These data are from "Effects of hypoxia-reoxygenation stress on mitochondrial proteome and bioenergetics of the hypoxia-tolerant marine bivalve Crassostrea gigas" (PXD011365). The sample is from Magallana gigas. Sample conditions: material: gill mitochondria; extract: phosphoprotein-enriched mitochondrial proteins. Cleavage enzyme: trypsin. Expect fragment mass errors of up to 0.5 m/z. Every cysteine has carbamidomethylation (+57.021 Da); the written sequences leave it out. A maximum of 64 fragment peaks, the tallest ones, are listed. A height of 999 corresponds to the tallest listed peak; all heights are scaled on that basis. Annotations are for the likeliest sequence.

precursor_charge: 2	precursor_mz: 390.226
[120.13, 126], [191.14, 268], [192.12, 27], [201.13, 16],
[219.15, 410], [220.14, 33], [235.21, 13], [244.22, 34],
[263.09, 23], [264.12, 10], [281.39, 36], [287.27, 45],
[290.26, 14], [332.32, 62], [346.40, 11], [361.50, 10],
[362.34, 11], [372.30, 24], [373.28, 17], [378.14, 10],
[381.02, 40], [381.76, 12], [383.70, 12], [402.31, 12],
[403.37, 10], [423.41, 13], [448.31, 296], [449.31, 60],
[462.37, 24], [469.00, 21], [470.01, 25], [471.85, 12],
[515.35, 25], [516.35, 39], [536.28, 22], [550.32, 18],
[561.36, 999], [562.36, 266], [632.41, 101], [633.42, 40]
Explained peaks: 561.36 -> y5, 219.15 -> b2, 448.31 -> y4, 191.14 -> a2, 562.36 -> y5 iso1, 632.41 -> y6, 332.32 -> b3, 449.31 -> y4 iso1, 633.42 -> b6, 281.39 -> y5 2+, 244.22 -> y2, 536.28 -> b5
Likeliest peptide: FAIFGPK
Reliability: 98%
Lower-ranked matches: none in contention
Modified residues: none
Chemical formula: C40H58N8O8
Theoretical neutral mass: 778.4378 Da
Cleavages seen: 5 of 6
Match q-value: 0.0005
Measured neutral mass: 778.437 Da
Residues whose order the peaks leave open: F4-G5